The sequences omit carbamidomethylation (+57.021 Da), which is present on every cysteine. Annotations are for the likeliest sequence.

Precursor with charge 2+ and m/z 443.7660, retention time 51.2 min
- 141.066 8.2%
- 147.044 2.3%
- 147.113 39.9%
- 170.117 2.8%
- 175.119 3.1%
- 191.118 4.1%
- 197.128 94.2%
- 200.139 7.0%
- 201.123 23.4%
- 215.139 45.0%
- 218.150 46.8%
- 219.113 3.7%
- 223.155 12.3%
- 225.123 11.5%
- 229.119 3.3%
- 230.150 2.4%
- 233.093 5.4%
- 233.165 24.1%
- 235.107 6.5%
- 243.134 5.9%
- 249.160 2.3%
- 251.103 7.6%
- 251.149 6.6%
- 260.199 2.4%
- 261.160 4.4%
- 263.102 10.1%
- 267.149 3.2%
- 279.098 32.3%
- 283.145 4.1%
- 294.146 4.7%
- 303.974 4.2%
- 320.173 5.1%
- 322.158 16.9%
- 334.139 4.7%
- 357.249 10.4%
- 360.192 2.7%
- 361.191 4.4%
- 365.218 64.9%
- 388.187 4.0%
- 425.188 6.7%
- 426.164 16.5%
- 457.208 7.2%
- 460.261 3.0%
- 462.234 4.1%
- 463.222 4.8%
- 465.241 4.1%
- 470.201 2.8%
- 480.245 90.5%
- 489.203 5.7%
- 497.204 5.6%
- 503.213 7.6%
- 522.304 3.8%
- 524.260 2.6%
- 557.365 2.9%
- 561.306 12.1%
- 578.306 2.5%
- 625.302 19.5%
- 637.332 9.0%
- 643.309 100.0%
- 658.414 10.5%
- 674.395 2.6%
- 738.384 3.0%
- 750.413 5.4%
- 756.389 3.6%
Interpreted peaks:
y1 +K 147.11
y2 +L 260.20
y3 +P 357.25
y5 +TV 557.37
y6 +T 658.41
b2 +DL 229.12
a2 201.12
Best match: DLTTVPLK
Estimated confidence: 90%
Mods: none
Molecular formula: C40H71N9O13
Theoretical neutral mass: 885.5171 Da
Precursor error: +0.4 ppm
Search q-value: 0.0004
From protein: Lariat debranching enzyme (DBR1, A5PJS3)
Measured neutral mass: 885.517 Da
Stretches of unproven order: D1-L2, T4-V5

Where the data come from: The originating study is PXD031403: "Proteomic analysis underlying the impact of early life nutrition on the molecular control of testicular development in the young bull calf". Sample species: Bos taurus. The sample: material: testes parenchyma. Digestion enzyme: trypsin. Precursors were fragmented using HCD; instrument: Q Exactive.